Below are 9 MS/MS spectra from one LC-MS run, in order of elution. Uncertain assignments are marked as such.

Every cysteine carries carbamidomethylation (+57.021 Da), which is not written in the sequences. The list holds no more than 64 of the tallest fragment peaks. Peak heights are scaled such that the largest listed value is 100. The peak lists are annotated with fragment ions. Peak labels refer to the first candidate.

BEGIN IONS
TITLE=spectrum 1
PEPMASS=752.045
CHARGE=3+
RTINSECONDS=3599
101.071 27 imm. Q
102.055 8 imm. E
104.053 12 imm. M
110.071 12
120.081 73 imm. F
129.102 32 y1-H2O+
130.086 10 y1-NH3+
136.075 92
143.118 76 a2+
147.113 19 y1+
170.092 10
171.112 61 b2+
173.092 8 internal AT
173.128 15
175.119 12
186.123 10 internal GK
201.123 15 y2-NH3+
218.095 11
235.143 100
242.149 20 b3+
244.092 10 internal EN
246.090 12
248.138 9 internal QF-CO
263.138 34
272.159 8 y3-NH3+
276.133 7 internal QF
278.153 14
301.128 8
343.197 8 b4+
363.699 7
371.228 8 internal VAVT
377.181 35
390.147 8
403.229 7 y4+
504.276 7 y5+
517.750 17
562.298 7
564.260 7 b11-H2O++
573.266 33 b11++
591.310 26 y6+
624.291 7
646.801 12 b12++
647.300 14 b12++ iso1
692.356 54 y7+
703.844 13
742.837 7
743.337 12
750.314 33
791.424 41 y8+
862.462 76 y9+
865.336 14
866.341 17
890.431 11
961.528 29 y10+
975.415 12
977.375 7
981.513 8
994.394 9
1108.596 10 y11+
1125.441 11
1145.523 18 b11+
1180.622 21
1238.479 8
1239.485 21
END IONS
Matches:
1) AVATGKMDENQFVAVTSTNAAK via the M+1 peak, probability 0.90
Measured neutral mass: 2253.113 Da (M+1 peak)

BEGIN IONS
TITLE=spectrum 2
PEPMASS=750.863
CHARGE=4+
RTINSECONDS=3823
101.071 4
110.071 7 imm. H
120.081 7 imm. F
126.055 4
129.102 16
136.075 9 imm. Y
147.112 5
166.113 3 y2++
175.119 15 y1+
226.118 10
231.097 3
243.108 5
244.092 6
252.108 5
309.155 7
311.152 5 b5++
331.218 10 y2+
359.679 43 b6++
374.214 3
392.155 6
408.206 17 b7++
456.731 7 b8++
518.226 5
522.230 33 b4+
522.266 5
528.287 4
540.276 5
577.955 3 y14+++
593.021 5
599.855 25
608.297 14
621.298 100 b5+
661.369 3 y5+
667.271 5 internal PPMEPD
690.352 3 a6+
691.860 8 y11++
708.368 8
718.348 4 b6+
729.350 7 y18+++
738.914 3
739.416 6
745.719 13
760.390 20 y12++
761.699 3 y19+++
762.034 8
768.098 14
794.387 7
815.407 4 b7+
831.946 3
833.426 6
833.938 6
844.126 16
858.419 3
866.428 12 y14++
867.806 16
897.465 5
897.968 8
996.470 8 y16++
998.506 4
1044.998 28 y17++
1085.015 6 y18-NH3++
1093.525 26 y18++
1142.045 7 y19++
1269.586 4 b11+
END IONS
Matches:
1) RSYDVPPPPMEPDHPFYSNISKDRR, probability 0.99
Measured neutral mass: 2999.423 Da

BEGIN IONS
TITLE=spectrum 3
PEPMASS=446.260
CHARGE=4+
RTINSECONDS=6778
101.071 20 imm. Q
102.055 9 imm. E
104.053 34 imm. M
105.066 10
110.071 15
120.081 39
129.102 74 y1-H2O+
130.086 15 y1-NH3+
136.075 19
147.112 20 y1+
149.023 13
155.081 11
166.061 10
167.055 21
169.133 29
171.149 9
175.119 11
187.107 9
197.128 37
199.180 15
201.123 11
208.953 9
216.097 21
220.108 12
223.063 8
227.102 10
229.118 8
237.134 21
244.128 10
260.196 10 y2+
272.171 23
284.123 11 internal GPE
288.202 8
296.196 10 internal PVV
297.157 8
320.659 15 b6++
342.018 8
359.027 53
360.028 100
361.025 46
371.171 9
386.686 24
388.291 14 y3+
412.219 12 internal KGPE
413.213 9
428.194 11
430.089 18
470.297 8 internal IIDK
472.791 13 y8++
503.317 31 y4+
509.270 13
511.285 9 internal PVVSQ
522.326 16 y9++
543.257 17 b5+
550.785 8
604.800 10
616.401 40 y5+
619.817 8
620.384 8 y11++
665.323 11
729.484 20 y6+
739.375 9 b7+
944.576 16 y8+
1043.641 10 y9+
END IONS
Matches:
1) MKGPEPVVSQIIDKLK, probability 0.99
Species: Homo sapiens
Measured neutral mass: 1781.011 Da

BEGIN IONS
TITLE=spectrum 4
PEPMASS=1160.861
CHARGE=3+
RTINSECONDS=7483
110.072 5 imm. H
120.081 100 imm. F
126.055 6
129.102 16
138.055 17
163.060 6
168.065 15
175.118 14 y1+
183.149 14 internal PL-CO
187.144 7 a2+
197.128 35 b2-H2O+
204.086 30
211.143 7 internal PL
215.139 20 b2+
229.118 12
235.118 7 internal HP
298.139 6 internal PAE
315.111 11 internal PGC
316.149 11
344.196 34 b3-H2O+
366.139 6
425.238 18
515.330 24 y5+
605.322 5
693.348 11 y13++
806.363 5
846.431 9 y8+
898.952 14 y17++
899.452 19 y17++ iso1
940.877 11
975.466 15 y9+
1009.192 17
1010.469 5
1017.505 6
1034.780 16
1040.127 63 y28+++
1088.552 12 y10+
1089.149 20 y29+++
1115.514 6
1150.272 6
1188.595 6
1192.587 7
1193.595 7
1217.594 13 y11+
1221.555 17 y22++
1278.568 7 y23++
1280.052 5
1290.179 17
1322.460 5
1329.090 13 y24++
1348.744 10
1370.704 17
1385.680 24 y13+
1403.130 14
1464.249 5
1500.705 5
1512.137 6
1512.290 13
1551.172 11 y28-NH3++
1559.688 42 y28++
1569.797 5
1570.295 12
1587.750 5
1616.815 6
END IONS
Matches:
1) ITFPGCFTNTCCSHPLSNPAELEESDALGVR via the M+1 peak, probability 0.90
Species: Homo sapiens
Measured neutral mass: 3479.561 Da (M+1 peak)

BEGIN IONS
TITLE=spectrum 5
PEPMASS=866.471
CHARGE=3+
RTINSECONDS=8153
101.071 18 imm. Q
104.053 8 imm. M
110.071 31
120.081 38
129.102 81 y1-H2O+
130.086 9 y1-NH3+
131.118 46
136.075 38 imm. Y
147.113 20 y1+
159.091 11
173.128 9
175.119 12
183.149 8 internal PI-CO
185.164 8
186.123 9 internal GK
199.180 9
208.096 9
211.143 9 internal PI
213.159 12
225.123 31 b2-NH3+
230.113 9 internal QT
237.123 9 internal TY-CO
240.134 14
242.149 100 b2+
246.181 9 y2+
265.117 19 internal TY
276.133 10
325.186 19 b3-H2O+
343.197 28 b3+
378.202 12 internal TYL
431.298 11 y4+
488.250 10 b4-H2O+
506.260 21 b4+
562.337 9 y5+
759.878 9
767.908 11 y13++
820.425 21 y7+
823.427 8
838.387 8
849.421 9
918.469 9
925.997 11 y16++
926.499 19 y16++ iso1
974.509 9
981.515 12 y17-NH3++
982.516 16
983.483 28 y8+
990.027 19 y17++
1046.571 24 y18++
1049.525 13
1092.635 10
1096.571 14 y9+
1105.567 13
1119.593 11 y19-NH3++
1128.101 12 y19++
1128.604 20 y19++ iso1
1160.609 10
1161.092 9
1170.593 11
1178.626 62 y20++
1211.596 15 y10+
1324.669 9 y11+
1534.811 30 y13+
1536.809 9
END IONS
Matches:
1) IQTYLQSTKPIIDLYEEMGKVK, probability 0.99
Species: Homo sapiens
Measured neutral mass: 2596.391 Da

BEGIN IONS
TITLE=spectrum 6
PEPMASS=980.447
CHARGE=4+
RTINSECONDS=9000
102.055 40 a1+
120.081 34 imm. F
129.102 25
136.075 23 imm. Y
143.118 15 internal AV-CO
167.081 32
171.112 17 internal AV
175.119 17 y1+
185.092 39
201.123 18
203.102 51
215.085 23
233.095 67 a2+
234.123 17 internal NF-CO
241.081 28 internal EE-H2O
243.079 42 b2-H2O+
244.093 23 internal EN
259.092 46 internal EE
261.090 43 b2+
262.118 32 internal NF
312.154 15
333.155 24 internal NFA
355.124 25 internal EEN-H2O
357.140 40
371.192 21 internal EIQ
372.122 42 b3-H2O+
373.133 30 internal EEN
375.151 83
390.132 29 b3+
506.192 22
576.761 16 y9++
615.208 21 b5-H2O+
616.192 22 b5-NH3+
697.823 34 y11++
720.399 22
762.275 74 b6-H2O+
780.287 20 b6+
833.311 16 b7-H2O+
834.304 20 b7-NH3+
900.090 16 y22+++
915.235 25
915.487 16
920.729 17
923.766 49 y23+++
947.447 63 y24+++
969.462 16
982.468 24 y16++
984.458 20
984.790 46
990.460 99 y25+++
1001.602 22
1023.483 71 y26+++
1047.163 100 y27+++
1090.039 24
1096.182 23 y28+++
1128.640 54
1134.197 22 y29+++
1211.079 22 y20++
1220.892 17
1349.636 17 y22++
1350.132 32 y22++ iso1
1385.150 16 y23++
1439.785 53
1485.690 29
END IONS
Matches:
1) EMEENFAVEAANYQDTIGRLQDEIQNM(ox)KEEMAR, probability 0.60
2) EMEENFAVEAANYQDTIGRLQDEIQNMKEEM(ox)AR, probability 0.25
The peaks do not settle the modification site.
Species: Homo sapiens
Measured neutral mass: 3917.759 Da

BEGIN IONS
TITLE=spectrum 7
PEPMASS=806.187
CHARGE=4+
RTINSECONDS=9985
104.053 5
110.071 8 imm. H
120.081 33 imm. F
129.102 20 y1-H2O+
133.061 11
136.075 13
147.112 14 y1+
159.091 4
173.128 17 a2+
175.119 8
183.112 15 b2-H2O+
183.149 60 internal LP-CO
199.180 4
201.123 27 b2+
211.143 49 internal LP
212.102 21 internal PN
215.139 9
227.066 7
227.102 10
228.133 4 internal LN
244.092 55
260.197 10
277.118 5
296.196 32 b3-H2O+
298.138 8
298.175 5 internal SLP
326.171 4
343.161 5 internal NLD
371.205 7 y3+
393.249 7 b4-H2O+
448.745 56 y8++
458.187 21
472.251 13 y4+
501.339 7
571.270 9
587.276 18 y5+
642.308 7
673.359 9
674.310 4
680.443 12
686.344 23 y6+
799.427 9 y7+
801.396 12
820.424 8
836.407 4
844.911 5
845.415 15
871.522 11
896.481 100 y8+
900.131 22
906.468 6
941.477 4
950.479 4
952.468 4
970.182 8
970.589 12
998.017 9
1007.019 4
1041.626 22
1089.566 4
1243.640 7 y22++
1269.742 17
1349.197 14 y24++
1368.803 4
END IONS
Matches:
1) ISLPLPNFSSLNLRETNLDSLPLVDTHSK via the M+1 peak, probability 0.90
Species: Homo sapiens
Measured neutral mass: 3220.719 Da (M+1 peak)

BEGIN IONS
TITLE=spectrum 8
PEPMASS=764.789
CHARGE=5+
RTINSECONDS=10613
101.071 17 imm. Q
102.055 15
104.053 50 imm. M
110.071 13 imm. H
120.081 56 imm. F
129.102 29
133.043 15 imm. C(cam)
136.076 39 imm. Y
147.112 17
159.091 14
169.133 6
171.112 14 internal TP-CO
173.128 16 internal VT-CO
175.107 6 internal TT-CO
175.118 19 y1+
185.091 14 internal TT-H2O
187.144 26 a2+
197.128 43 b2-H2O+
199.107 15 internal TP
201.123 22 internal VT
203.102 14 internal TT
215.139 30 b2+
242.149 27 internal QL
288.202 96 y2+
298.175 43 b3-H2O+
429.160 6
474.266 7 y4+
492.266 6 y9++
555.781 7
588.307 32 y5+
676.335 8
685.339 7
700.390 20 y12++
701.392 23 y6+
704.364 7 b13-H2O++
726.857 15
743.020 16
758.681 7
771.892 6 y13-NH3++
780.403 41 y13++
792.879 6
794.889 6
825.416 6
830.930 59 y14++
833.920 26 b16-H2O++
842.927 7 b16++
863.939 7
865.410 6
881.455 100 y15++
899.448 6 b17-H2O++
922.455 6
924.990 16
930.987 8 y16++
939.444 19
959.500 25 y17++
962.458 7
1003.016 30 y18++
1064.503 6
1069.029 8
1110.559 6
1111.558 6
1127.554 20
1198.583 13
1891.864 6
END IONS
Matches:
1) LTTPTYGDLNHLVSATMSGVTTCLRFPGQLNADLR, probability 0.90
Measured neutral mass: 3818.909 Da

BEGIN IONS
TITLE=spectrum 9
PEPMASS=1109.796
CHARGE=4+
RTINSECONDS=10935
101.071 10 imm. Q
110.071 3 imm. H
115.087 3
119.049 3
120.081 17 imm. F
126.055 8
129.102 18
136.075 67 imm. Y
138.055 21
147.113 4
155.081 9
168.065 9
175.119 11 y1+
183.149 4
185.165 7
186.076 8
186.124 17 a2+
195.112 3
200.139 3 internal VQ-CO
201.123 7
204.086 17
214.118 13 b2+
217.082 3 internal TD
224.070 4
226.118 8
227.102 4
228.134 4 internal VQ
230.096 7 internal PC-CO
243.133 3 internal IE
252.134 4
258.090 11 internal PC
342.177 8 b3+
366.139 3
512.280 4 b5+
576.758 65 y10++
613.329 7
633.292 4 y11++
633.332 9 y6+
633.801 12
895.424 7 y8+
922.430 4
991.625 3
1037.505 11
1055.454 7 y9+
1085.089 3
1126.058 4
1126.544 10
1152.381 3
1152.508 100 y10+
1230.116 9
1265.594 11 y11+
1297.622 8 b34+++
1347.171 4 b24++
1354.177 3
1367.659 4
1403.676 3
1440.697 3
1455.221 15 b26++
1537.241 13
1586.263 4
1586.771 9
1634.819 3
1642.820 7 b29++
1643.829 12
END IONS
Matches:
1) NVQGIIEILKGMQELGVHPDQETYTDYVIPCFDSVNSAR, probability 0.90
Species: Homo sapiens
Measured neutral mass: 4435.155 Da

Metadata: organism=Homo sapiens. Protein cleavage by trypsin. Dissociation method: HCD.